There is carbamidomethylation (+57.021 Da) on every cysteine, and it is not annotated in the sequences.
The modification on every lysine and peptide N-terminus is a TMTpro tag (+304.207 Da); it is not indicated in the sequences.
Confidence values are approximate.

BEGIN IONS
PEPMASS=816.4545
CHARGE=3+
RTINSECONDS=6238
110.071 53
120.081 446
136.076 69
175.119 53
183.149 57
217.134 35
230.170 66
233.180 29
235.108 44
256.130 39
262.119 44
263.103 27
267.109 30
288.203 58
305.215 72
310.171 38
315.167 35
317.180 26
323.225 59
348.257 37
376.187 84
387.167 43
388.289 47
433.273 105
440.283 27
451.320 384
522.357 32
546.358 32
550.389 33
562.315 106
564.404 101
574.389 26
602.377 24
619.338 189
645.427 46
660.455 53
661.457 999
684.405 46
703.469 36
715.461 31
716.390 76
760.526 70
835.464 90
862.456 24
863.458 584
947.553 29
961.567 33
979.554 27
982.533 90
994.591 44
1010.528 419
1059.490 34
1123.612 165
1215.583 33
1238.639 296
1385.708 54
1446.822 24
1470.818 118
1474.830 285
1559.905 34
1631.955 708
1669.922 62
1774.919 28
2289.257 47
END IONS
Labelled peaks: imm. F at 120.081, int(DF-CO) at 235.108, int(FN) at 262.119, int(DF) at 263.103, cleaved tag at 305.215, int(FLD) at 376.187, b1+ at 433.273, y1+ at 451.320, b2+ at 562.315, y2+ at 564.404, b3+ at 619.338, y3+ at 661.457, b4+ at 716.390, y4+ at 760.526, a5+ at 835.464, b5+ at 863.458, a6+ at 982.533, b6+ at 1010.528, b7+ at 1123.612, b8+ at 1238.639, b9+ at 1385.708
What it could be:
- QEGPFFLDFNSTVPIK (0.99)
Mods: only the fixed ones; Elemental formula: C103[13C]14H177N21[15N]4O31; Calculated mass: 2446.3393 Da; Explained intensity: 62%; Bond coverage: 13 of 15; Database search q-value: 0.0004; Protein match: Calpain-7 (Capn7, Q499T5); Position in protein: 793-808

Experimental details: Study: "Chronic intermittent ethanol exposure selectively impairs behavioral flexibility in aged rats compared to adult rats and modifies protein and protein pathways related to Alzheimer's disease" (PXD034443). Biological source: Rattus norvegicus. Recorded for this sample: material: hippocampus; time: young adult (8 weeks old at start); tmt mix: ethanol gavage and water gavage rats; fraction: 9. Cleavage enzyme: trypsin. The measurements were made on Q Exactive HF.